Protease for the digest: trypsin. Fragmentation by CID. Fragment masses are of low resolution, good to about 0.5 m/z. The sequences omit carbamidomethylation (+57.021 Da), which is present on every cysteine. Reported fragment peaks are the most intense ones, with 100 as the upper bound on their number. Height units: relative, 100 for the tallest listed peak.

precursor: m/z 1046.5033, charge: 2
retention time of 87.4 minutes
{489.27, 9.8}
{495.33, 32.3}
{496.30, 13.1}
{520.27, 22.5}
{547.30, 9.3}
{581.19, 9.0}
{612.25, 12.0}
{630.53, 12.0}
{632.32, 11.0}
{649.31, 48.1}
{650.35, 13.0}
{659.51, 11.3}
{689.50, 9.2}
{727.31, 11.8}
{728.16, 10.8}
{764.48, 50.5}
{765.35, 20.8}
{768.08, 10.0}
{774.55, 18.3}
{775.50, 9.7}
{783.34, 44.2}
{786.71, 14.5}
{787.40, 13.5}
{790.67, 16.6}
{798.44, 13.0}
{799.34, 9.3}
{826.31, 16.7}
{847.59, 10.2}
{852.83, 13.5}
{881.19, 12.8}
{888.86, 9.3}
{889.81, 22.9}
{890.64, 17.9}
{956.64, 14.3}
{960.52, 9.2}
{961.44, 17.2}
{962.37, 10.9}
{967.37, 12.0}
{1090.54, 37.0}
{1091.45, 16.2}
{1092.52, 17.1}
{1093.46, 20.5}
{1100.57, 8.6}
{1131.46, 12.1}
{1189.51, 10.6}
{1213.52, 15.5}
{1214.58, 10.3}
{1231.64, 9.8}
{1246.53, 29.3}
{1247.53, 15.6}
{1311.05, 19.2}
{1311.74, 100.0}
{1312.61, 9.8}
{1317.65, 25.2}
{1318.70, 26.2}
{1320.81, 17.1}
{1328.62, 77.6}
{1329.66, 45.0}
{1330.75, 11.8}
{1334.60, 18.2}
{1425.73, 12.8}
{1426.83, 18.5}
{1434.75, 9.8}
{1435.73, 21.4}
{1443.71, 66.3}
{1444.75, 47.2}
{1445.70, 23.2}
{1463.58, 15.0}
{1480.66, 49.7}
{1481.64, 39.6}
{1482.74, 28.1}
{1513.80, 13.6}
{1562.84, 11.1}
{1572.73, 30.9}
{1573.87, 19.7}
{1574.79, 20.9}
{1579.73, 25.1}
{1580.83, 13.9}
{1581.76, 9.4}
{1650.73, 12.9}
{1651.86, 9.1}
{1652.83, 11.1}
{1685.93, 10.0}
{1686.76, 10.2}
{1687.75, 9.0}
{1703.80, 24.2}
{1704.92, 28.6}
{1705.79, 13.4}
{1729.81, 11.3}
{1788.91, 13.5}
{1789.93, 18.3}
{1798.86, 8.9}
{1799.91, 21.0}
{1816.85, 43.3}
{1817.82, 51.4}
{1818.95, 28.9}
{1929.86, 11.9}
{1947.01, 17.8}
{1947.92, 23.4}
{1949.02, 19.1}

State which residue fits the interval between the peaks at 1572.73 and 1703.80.
The gap equals 131.07 and corresponds to methionine (M), which has a residue mass of 131.04.

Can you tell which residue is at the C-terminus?
Lysine, i.e. K.

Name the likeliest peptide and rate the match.
#1 EALQAVYARPNDDEMIEK (firm, 99%)

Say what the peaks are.
1328.62: b12
1443.71: b13
1817.82: b16+i
764.48: y6
1480.66: y12
649.31: y5
1444.75: b13+i
1329.66: b12+i
1816.85: b16
1481.64: y12+i
1090.54: y9
495.33: b5-18
1572.73: b14
1246.53: y10
1704.92: b15+i
1318.70: y11+i
1317.65: y11
1579.73: y13
1703.80: b15
520.27: y4
1799.91: b16-17
765.35: y6+i
1573.87: b14+i
1091.45: y9+i
1247.53: y10+i
1580.83: y13+i
1788.91: a16
650.35: y5+i
1650.73: y14
1425.73: b13-18
612.25: b6
659.51: y11^2
632.32: y5-17
1651.86: y14+i
1798.86: b16-18

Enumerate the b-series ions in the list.
b6, b12, b13, b14, b15 and b16.

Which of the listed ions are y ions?
y4, y5, y6, y9, y10, y11, y12, y13 and y14.

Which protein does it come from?
Uncharacterized protein (B9G79_14555, A0A1Z3NB43, Bdellovibrio bacteriovorus), residues 63 to 80.

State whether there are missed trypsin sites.
Count: 0.